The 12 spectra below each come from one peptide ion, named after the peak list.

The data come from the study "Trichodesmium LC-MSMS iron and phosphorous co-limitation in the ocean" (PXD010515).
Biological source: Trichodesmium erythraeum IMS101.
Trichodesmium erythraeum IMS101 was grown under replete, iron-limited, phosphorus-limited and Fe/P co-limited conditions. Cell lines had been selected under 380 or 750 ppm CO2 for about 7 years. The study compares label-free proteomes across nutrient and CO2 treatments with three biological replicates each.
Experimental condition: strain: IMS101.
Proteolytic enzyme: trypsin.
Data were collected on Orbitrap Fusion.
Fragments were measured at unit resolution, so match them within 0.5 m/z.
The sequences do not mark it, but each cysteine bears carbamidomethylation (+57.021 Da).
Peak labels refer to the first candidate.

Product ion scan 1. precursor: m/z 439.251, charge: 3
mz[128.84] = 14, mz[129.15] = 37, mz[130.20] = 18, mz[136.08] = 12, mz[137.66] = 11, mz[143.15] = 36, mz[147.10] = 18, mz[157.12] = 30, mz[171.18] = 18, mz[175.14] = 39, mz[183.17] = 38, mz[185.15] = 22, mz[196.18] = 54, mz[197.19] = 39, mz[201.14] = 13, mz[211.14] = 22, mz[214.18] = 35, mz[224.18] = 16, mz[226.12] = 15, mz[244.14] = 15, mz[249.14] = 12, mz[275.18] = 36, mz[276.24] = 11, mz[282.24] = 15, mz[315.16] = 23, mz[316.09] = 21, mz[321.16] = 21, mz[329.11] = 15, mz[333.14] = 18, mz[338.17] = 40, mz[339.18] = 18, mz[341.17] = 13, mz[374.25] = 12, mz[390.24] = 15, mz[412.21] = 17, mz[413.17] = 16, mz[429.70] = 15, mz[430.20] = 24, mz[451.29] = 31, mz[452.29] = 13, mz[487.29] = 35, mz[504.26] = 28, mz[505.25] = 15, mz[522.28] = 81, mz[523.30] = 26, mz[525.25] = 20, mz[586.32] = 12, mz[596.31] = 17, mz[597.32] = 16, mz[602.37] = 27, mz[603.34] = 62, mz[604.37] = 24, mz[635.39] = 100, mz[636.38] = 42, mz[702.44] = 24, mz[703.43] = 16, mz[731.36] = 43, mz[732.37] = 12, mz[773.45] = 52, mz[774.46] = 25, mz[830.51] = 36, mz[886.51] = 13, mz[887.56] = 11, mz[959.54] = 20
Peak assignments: y1 +K 147.10; y2 +K 275.18; y3 +D 390.24; y4 +N 504.26; y5 +V 603.34; y6 +V 702.44; y7 +A 773.45; y8 +L 886.51; b3 +QGF 333.14; b4 +P 430.20; y1-H2O 129.15; y4-NH3 487.29; b3-H2O 315.16; b4-H2O 412.21; b5-H2O 525.25; b6-H2O 596.31; y5 isotope 604.37; y7 isotope 774.46
Best hit: QGFPLAVVNDKK (prob. 0.99)
Chemical formula: C60H98N16O17
Bond coverage: 9 of 11
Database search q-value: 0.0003

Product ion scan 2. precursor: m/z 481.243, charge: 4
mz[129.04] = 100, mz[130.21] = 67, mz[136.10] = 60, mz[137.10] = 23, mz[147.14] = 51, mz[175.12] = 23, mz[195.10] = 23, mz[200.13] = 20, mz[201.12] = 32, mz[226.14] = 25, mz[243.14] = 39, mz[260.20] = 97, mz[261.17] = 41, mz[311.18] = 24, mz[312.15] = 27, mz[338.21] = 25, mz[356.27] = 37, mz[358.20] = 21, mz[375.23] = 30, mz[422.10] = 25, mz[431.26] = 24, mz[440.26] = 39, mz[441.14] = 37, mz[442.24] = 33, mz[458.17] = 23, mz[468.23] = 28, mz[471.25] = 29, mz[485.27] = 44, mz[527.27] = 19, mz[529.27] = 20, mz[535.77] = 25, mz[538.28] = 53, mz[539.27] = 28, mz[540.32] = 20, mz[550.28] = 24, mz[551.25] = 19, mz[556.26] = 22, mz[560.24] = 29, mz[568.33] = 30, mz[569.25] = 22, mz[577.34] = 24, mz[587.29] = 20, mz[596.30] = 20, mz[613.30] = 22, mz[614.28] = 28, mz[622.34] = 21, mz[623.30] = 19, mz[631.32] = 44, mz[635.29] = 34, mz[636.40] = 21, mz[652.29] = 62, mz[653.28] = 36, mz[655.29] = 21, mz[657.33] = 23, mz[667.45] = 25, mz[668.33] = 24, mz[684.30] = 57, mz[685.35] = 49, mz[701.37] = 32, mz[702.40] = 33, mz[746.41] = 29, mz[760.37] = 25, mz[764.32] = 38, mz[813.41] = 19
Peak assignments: y1 +K 147.14; y2 +L 260.20; y3 +D 375.23; y4 +Y 538.28; y5 +N 652.29; y11 2+ 655.29; b2 +KN 243.14; b3 +L 356.27; b4 +E 485.27; b5 +Q 613.30; b6 +A 684.30; b8 2+ +KE 471.25; b9 2+ +E 535.77; y3-NH3 358.20; b2-NH3 226.14; b3-H2O 338.21; b4-NH3 468.23; b5-NH3 596.30; imm Y 136.10
Best hit: KNLEQAKEEAENYDLK (prob. 0.99)
Chemical formula: C82H132N22O31
Bond coverage: 12 of 15
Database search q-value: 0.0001

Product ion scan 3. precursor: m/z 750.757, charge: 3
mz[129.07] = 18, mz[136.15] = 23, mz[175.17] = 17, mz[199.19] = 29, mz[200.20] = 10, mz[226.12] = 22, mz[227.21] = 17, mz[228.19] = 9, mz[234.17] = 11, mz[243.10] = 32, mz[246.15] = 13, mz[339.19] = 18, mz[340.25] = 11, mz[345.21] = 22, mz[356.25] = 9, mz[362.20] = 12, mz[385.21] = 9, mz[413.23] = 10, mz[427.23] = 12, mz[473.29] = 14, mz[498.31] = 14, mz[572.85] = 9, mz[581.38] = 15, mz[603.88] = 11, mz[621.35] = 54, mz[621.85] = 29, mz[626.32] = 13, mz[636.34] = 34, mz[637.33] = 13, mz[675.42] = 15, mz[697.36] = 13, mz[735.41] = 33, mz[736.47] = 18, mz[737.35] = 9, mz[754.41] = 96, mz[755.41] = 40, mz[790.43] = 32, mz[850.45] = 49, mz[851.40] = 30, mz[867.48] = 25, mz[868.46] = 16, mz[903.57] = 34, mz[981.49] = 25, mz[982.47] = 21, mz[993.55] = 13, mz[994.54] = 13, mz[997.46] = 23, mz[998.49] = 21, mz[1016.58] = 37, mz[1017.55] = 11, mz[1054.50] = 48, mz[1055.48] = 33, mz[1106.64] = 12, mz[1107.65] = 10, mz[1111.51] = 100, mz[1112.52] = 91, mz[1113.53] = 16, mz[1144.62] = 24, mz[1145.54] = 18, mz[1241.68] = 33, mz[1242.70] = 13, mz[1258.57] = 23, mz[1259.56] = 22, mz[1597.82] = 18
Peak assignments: y1 +R 175.17; y4 +SHV 498.31; y5 +Q 626.32; y6 +A 697.36; y7 +G 754.41; y8 +L 867.48; y9 +N 981.49; y10 +Y 1144.62; y10 2+ 572.85; y18 3+ 675.42; b3 +IIE 356.25; b4 +A 427.23; b9 993.55; b10 +I 1106.64; y8-NH3 850.45; y16-H2O 2+ 903.57; b6-H2O 636.34; a2 199.19; imm Y 136.15; b6-H2O isotope 637.33; y7 isotope 755.41; y8-NH3 isotope 851.40; y8 isotope 868.46; b10 isotope 1107.65; y10 isotope 1145.54
Best hit: IIEAVKPLEIYNLGAQSHVR (prob. 0.99)
Chemical formula: C102H168N28O29
Bond coverage: 12 of 19
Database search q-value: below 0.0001

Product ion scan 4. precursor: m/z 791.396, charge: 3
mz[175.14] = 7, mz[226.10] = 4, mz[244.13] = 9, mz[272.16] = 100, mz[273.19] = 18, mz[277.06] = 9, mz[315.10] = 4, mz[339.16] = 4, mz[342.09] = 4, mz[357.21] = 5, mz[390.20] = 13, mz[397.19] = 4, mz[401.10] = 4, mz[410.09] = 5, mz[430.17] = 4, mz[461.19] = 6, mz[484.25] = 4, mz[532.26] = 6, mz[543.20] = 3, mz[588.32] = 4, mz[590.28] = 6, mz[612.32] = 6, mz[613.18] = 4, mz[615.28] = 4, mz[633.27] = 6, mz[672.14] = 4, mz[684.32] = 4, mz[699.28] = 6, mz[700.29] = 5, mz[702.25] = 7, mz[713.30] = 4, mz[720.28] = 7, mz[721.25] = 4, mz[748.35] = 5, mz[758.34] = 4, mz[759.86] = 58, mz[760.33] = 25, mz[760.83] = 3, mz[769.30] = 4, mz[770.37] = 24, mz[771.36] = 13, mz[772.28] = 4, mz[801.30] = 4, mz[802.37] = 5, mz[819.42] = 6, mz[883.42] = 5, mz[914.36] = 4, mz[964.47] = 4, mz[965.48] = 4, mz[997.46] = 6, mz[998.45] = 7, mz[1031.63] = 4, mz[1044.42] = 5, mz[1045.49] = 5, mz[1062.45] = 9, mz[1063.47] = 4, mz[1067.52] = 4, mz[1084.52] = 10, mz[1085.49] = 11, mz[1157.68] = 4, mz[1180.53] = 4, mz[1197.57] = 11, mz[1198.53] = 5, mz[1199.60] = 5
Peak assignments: y1 +R 175.14; y2 +P 272.16; y4 +PD 484.25; y5 +Q 612.32; y6 +S 699.28; y7 +A 770.37; y8 +L 883.42; y9 +N 997.46; y10 +S 1084.52; y11 +L 1197.57; b2 +M[+15.9949]E 277.06; b3 +I 390.20; b4 +A 461.19; b5 +A 532.26; b6 +T 633.27; b7 +S 720.28; b8 +V 819.42; b10 +DQ 1062.45; b11 2+ +I 588.32; y10-NH3 1067.52; b6-H2O 615.28; b7-H2O 702.25; b10-H2O 1044.42; b7 isotope 721.25; y7 isotope 771.36; b10 isotope 1063.47; y11 isotope 1198.53
Best hit: M[+15.9949]EIAATSVDQILSNLASQPDPR (prob. 0.99)
Chemical formula: C99H166N28O37S
Bond coverage: 18 of 21
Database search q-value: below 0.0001

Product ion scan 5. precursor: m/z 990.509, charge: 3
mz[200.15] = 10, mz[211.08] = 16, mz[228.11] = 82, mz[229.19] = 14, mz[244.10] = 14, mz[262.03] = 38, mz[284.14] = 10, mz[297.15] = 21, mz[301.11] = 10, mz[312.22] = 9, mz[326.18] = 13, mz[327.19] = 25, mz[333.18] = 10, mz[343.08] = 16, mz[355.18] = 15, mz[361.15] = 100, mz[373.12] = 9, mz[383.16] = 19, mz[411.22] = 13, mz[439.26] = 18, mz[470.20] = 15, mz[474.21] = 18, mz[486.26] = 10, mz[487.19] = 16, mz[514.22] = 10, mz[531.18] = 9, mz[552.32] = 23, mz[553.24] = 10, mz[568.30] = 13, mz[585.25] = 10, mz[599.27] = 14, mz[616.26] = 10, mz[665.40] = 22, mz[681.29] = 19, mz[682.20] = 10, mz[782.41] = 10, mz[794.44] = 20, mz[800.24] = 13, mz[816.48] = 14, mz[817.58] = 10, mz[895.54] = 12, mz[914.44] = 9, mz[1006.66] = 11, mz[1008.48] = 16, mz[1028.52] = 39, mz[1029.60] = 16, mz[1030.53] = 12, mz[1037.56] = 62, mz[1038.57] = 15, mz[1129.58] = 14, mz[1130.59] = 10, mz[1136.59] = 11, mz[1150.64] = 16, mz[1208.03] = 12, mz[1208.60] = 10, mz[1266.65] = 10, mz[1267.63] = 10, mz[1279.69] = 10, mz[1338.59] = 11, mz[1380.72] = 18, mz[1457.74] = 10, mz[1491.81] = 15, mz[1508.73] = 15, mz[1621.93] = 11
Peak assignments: y3 +LLK 373.12; y4 +N 487.19; y4 2+ 244.10; y5 +E 616.26; y7 +SL 816.48; y9 +PD 1028.52; y10 +T 1129.58; y11 +H 1266.65; b2 +VQ 228.11; b3 +V 327.19; y3-H2O 355.18; y4-NH3 470.20; y5-NH3 599.27; b2-NH3 211.08; b4-NH3 411.22; a2 200.15; y16 2+ or y8-NH3 914.44; y9 isotope 1029.60; y10 isotope 1130.59; y11 isotope 1267.63
Best hit: VQVTEGQDVSVIVDYAHTPDSLENLLK (prob. 0.90)
Chemical formula: C130H209N33O46
Bond coverage: 9 of 26
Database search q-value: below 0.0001

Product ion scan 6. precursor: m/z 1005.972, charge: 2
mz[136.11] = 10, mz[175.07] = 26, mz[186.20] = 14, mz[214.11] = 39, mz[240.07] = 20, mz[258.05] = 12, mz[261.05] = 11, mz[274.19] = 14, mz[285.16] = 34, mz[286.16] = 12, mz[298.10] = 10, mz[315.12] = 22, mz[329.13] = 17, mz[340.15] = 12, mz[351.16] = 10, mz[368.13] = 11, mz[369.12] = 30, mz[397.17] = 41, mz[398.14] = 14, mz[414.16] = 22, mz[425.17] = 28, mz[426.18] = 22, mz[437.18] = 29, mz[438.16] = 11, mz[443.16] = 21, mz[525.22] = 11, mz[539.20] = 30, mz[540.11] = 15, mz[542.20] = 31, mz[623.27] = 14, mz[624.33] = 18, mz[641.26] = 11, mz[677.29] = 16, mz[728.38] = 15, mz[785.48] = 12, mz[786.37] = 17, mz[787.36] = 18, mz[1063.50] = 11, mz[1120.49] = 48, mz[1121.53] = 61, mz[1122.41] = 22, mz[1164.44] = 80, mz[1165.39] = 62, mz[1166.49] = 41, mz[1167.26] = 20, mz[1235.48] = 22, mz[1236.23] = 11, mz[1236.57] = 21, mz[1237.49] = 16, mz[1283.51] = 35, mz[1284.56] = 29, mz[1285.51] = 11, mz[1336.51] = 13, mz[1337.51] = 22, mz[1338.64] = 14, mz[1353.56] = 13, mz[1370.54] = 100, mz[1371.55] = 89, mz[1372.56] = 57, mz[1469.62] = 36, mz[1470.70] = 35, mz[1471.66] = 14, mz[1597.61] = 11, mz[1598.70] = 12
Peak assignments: y1 +R 175.07; y2 +V 274.19; y3 +Y 437.18; y5 +YW 786.37; y7 +NY 1063.50; y8 +G 1120.49; y9 +Y 1283.51; y10 +S 1370.54; y11 +V 1469.62; y12 +Q 1597.61; b2 +VN 214.11; b3 +A 285.16; b4 +E 414.16; b5 +Q 542.20; b6 +V 641.26; b7 +S 728.38; y10-NH3 1353.56; b4-NH3 397.17; b5-NH3 525.22; b6-NH3 624.33; a2 186.20; y4 or b6-H2O 623.27; imm Y 136.11; b4-NH3 isotope 398.14; y3 isotope 438.16; y9 isotope 1284.56; y10 isotope 1371.55; y11 isotope 1470.70; y12 isotope 1598.70
Best hit: VNAEQVSYGNYYWYVR (prob. 0.99)
Chemical formula: C94H127N23O27
Bond coverage: 12 of 15
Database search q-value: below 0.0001

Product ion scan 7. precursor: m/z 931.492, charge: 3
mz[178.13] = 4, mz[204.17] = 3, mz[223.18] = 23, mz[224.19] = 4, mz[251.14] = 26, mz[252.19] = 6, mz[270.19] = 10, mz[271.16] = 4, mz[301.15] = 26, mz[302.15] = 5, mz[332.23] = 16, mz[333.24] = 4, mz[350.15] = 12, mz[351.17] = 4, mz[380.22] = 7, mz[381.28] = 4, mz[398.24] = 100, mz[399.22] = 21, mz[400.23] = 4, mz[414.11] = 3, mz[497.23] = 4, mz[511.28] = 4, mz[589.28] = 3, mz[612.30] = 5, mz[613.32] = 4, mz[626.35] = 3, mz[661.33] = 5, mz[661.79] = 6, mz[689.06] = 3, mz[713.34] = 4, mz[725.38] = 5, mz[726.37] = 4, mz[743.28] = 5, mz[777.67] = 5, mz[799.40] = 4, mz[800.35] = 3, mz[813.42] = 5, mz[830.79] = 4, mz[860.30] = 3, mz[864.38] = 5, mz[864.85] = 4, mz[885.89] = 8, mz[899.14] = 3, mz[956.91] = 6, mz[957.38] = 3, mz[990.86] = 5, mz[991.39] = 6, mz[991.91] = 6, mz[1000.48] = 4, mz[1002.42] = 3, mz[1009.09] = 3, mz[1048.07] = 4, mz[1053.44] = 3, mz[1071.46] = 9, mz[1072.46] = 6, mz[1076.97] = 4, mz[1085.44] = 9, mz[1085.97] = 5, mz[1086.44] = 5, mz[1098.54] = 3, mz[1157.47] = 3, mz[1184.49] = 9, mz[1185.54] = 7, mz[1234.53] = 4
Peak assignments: y2 +GK 204.17; y3 +P 301.15; y4 +P 398.24; y5 +I 511.28; b2 +HL 251.14; b3 +V 350.15; b4 +F 497.23; b5 +D 612.30; b6 +L 725.38; b10 1071.46; b11 +L 1184.49; b20 2+ 1085.44; y4-H2O 380.22; b3-H2O 332.23; b10-H2O 1053.44; a2 223.18; b3 isotope 351.17; y4 isotope 399.22; b10 isotope 1072.46; b11 isotope 1185.54
Best hit: HLVFDLSGSDLHYLEGQSIGIIPPGK (prob. 0.99)
Chemical formula: C128H198N32O38
Bond coverage: 12 of 25
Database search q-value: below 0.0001

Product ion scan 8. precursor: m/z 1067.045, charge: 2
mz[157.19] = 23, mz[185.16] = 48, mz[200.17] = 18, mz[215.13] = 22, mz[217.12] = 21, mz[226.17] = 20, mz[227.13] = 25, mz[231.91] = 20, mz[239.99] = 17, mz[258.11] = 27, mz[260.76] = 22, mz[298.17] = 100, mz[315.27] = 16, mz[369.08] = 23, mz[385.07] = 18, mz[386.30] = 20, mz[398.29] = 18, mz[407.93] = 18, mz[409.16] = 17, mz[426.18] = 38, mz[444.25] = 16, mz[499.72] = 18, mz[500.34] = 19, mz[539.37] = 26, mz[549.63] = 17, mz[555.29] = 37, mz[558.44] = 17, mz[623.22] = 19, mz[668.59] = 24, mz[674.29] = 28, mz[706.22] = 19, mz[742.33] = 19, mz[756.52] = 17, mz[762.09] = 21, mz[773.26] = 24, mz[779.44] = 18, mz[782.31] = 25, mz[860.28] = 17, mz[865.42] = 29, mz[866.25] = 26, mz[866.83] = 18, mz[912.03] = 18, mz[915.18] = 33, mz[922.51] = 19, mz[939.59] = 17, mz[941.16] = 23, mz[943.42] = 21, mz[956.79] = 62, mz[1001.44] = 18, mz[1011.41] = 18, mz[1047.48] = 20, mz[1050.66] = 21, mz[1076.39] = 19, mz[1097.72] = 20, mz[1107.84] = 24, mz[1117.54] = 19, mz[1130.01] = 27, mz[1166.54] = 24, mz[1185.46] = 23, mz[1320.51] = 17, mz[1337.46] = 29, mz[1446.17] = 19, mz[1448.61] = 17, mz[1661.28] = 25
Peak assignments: y7 865.42; y10 +TEA 1166.54; b2 +AI 185.16; b3 +I 298.17; b5 +LQ 539.37; y9-H2O 1047.48; y13-NH3 1448.61; b7-NH3 779.44; a2 157.19
Best hit: AIILQEQGNTEASQELFNK (prob. 0.98)
Chemical formula: C92H149N25O33
Bond coverage: 5 of 18
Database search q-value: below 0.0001

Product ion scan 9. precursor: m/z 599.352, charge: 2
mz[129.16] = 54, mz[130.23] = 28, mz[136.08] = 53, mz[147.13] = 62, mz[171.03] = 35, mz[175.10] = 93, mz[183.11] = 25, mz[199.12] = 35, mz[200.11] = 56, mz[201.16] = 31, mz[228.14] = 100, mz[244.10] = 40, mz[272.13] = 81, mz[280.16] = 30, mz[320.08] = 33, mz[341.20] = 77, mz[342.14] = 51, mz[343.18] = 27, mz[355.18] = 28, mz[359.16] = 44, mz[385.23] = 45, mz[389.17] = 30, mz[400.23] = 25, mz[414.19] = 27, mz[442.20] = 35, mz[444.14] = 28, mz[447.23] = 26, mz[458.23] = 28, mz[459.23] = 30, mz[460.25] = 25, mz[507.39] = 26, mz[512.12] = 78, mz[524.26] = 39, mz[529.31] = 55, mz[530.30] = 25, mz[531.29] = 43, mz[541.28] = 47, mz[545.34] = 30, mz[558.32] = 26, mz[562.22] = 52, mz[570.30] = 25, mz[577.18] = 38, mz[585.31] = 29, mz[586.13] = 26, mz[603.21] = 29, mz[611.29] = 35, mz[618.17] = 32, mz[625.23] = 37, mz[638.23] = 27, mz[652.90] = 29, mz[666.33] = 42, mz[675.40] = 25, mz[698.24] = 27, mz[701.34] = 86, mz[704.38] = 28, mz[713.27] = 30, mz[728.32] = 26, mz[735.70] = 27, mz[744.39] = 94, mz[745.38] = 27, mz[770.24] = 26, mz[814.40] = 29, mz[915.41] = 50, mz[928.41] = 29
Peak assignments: y1 +K 147.13; y5 531.29; y8 +GGV 744.39; b2 +IN 228.14; b3 +L 341.20; y4-NH3 400.23; a2 200.11; y8 isotope 745.38
Best hit: INLIGGVNNVGK (prob. 0.90)
Chemical formula: C52H92N16O16
Bond coverage: 5 of 11
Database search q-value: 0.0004

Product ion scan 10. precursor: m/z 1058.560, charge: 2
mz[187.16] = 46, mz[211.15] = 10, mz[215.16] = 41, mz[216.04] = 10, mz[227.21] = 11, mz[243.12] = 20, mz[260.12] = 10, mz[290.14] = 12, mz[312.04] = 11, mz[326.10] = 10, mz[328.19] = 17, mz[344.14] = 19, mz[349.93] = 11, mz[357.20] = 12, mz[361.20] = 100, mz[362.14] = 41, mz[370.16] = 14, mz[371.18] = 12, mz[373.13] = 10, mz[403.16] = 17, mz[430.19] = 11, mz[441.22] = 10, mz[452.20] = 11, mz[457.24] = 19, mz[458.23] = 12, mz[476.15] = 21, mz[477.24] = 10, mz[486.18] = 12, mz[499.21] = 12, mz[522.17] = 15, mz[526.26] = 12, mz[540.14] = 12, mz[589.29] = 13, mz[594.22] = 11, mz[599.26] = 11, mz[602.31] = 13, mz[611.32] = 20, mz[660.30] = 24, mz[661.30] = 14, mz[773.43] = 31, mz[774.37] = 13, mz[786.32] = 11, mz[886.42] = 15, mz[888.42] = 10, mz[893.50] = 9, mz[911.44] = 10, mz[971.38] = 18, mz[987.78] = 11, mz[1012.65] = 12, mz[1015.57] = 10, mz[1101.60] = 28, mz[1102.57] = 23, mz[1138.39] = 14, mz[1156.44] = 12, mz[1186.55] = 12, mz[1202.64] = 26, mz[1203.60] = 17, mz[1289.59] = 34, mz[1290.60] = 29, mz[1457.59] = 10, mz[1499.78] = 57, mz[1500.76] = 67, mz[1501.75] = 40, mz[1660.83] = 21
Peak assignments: y2 +WR 361.20; y3 +D 476.15; y4 +L 589.29; y5 +A 660.30; y6 +I 773.43; y9 +SQI 1101.60; y10 +T 1202.64; y11 +S 1289.59; y13 +PL 1499.78; b2 +TI 215.16; b3 +I 328.19; b4 +E 457.24; b9 1015.57; y2-NH3 344.14; b5-H2O 599.26; a2 187.16; y7 or a8 886.42; y6 isotope 774.37; y10 isotope 1203.60; y11 isotope 1290.60
Best hit: TIIECPLSTSQIIALDWR (prob. 0.99)
Chemical formula: C94H154N24O29S
Bond coverage: 12 of 17
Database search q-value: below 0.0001

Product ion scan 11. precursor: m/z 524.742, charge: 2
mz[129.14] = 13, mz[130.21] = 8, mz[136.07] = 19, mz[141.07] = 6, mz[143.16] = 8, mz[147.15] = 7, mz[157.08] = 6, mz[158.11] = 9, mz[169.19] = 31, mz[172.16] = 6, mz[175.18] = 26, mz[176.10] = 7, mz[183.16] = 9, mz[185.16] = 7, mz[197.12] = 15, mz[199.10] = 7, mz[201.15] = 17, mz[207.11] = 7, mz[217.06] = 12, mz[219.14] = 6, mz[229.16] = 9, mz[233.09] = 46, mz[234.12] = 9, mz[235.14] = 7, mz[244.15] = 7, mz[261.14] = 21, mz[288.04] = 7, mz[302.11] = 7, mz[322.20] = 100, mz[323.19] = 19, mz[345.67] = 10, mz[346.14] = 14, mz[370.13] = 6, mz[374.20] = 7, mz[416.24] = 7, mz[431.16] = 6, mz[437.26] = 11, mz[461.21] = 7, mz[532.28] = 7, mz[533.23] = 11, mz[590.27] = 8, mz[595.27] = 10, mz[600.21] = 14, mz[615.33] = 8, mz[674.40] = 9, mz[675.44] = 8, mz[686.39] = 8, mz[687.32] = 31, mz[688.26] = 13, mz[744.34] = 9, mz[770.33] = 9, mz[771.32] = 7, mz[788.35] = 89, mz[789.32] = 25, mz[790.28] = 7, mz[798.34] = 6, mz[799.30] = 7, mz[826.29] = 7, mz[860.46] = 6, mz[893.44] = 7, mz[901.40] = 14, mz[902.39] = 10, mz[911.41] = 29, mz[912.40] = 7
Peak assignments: y1 +R 175.18; y2 +F 322.20; y3 +D 437.26; y4 +Y 600.21; y5 +S 687.32; y6 +T 788.35; y7 +L 901.40; b2 +M[+15.9949]L 261.14; y1-H2O 157.08; y1-NH3 158.11; y6-H2O 770.33; b2-NH3 244.15; b4-H2O 431.16; a2 233.09; imm Y 136.07; y5 isotope 688.26; y6 isotope 789.32; y7 isotope 902.39
Best hit: M[+15.9949]LTSYDFR (prob. 0.99)
Chemical formula: C46H69N11O15S
Bond coverage: 7 of 7
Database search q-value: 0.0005

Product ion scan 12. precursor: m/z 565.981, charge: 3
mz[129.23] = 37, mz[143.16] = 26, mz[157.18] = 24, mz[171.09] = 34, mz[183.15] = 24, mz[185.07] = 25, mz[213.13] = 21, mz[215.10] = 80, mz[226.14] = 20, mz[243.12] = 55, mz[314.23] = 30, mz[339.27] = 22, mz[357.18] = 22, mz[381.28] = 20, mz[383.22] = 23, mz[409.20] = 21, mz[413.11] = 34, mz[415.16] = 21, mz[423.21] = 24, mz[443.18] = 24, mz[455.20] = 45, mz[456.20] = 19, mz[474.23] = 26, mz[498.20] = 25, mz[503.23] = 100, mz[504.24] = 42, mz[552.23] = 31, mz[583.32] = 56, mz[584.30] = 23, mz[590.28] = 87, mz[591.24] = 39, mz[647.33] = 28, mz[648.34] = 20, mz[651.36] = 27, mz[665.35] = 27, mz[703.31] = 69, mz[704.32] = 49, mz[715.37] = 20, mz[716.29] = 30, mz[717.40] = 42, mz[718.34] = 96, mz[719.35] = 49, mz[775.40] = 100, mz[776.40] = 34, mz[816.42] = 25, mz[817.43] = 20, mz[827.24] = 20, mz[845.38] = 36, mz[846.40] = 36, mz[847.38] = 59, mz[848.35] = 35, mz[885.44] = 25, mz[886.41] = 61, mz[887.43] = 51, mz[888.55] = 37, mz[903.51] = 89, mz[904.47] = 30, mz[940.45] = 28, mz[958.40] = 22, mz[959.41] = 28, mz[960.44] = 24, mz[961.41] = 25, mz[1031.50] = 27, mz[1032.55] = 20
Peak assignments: y4 474.23; y6 +ED 718.34; y8 +QG 903.51; b5 583.32; b2 2+ or y1-H2O 129.23; y7 or b14 2+ 775.40; b5 isotope 584.30; y6 isotope 719.35; y8 isotope 904.47
Best hit: KKNPDPLQGEDLLTK (prob. 0.90)
Chemical formula: C74H126N20O25
Bond coverage: 4 of 14
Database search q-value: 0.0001